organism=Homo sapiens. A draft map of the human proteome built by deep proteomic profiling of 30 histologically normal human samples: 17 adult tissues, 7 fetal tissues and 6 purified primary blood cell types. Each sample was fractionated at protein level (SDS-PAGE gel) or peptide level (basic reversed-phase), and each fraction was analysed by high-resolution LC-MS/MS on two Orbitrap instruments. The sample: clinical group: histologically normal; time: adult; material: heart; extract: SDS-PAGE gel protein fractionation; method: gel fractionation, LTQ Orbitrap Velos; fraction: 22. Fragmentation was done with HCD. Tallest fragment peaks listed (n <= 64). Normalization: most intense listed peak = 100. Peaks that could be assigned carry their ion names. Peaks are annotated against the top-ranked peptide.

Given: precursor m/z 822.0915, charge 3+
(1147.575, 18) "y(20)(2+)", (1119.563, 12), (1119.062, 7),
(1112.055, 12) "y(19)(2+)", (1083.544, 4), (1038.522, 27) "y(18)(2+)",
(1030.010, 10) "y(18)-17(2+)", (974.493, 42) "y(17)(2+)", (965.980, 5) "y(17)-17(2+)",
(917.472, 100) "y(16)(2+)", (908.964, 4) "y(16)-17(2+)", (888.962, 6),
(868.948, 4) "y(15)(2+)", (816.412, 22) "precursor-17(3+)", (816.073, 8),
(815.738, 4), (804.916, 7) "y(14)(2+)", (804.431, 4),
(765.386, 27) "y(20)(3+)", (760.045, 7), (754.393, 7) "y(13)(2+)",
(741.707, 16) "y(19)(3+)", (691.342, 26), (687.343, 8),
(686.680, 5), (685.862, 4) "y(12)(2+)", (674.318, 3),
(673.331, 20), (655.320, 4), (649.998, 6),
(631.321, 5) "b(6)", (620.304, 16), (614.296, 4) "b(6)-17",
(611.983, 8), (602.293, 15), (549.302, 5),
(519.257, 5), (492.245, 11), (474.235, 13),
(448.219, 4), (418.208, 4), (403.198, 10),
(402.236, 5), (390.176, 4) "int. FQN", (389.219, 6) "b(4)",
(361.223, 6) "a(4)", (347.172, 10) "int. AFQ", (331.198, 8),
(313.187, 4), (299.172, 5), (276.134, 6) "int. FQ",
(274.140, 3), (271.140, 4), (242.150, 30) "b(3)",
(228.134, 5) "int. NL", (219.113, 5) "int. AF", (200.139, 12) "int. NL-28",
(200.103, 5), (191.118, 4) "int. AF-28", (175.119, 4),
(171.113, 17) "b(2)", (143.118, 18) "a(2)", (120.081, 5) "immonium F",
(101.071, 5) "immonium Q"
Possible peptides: {"AVAFQNPQTHVIENLHAAAYRN": "90%"}
Modifications: none
Calculated monoisotopic mass: 2463.2407 Da
Matched intensity: 64%
Backbone bonds with an ion: 9 of 21
Source protein: Cytochrome b-c1 complex subunit 2, mitochondrial (UQCRC2, P22695)
Protein's organism: Homo sapiens
Measured neutral mass: 2463.253 Da
Order not shown by the fragments: A1-V2, V11-N22